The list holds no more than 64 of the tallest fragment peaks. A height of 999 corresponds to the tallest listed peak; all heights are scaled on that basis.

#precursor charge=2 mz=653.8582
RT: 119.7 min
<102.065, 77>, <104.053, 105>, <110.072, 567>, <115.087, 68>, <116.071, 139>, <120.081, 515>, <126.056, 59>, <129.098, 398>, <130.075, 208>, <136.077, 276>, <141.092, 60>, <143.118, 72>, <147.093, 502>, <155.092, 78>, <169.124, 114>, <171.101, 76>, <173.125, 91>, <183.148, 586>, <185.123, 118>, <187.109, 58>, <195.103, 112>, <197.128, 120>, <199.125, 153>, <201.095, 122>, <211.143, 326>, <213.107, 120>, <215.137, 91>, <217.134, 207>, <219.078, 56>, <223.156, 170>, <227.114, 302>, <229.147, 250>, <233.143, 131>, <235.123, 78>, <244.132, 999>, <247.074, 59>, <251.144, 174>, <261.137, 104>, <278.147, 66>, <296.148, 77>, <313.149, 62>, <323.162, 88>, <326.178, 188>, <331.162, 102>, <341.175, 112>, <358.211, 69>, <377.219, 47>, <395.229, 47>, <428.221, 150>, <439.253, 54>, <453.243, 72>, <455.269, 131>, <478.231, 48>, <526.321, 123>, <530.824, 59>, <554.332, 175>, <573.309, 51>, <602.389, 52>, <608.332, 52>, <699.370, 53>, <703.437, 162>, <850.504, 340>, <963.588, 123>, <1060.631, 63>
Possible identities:
- MDPLFTTQILK | fairly confident
Precursor mass error: +1.2 ppm
Share of listed intensity explained: 15%
Bonds covered: 5 of 10
Source protein: Sulfur carrier protein FdhD (fdhD, A0A625JJ56)
Location: 1-11
Observed mass: 1305.702 Da
Stretches of unproven order: M1-D2, T7-K11
Peak assignments: 104.053: imm. M, 120.081: imm. F, 219.078: a2, 247.074: b2, 530.824: y9++, 602.389: y5, 703.437: y6, 850.504: y7, 963.588: y8, 1060.631: y9

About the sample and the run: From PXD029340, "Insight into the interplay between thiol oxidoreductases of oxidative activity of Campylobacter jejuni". The sample comes from Campylobacter jejuni subsp. jejuni 81116. The study characterises the oxidative Dsb disulfide-bond system of Campylobacter jejuni, combining structural and biochemical work on two monomeric DsbA proteins. Comparative proteomics of periplasmic extracts compared wild-type cells with a double mutant lacking DsbA1 and C8J_1298, with three biological replicates each, to identify Dsb substrates. The sample: strain: 81116; genome: CP000814; material: cells; extract: periplasmic proteins (osmotic shock, TCA precipitation); medium: BHI with 5% fetal bovine serum; time: 16-18 h; setting: microaerobic, 37 °C. The sample was digested using trypsin. Instrument for these spectra: Q Exactive.